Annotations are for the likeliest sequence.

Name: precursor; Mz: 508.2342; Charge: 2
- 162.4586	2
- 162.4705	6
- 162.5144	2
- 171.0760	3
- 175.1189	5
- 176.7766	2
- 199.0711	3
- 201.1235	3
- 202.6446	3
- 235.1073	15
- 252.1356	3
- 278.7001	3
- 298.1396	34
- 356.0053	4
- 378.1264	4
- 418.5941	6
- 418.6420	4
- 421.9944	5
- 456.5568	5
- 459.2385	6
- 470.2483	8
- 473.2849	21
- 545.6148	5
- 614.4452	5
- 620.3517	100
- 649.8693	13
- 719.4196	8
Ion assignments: 175.12 [y1], 199.07 [b2-H3PO4], 298.14 [b3-H3PO4], 459.24 [parent-H3PO4^2+], 473.28 [y4], 620.35 [y5], 719.42 [y6]
Interpretation: S(+79.97)EVFGQLR (confidence 0.98)
Modifications: phosphorylation on S1; Chemical formula: C41H67N12O16P; Error: +0.3 ppm; Explained intensity: 64%; Bond coverage: 4 of 7; Measured neutral mass: 1014.454 Da

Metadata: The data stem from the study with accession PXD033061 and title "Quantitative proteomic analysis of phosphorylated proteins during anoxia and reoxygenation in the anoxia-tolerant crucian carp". Sample species: Carassius carassius. The sample: material: brain; extract: phosphopeptides (TiO2 enrichment). Proteolysis was carried out with trypsin. The data come from Q Exactive.